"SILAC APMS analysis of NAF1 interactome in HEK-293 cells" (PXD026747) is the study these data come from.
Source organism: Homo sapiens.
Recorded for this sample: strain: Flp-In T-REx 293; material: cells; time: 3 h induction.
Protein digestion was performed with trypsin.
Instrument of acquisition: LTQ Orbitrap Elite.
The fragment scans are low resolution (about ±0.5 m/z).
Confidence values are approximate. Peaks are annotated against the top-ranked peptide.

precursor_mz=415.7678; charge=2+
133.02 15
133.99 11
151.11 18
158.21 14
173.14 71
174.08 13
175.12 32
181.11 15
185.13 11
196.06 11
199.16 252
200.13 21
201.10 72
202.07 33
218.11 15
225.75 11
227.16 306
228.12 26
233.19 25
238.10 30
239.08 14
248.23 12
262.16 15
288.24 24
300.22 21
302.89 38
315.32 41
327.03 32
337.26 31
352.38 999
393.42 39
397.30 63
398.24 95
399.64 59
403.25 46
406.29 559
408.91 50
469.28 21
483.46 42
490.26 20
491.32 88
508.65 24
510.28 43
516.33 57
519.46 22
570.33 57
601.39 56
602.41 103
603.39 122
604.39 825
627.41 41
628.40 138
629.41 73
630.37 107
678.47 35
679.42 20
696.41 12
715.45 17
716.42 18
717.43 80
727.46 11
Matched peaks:
a2	199.16
b2	227.16
precursor-H2O++	406.29
b4	469.28
y4	491.32
y5	604.39
y6	717.43
Proposed peptide: LLLENPK(+4.03)
P(correct): 0.80
Could also be: ILIENPK(+4.03) (prob. 0.20)
The I/L forms fit the peaks equally well.